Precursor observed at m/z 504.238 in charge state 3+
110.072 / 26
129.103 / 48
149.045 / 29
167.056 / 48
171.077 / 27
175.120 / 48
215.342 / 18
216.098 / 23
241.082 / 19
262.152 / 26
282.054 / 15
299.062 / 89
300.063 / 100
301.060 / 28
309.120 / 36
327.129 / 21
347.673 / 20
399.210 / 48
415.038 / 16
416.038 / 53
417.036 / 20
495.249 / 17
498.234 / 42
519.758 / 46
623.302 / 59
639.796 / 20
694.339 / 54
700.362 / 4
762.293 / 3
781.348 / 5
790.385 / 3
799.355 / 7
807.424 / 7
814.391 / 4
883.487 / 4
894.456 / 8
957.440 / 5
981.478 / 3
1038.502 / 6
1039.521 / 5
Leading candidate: QSQEGSSLASHHSR
P(correct): 99%
Modifications: none
Intensity explained: 43%
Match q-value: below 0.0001
From protein: Transcription factor AP-2 gamma (Tfap2c, Q61312)
Organism: Mus musculus
Measured neutral mass: 1509.692 Da
Order not shown by the fragments: Q1-S2, Q3-E4, G5-S6, S10-H11
Peak identities: [(110.072, "immonium H"), (175.120, "y1"), (216.098, "b2"), (262.152, "y2"), (327.129, "b3-NH3"), (347.673, "y6++"), (399.210, "y3"), (498.234, "p-H2O+++"), (519.758, "y10++"), (623.302, "y5"), (639.796, "y12-NH3++"), (694.339, "y6"), (799.355, "b8-H2O"), (807.424, "y7"), (894.456, "y8"), (1038.502, "y10")]

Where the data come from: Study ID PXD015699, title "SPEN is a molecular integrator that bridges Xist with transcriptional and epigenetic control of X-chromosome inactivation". Origin (species): Mus musculus. Sample conditions: material: nuclear extract; extract: GFP-trap immunoprecipitate. Protease: trypsin. Instrument: Q Exactive HF-X, HCD.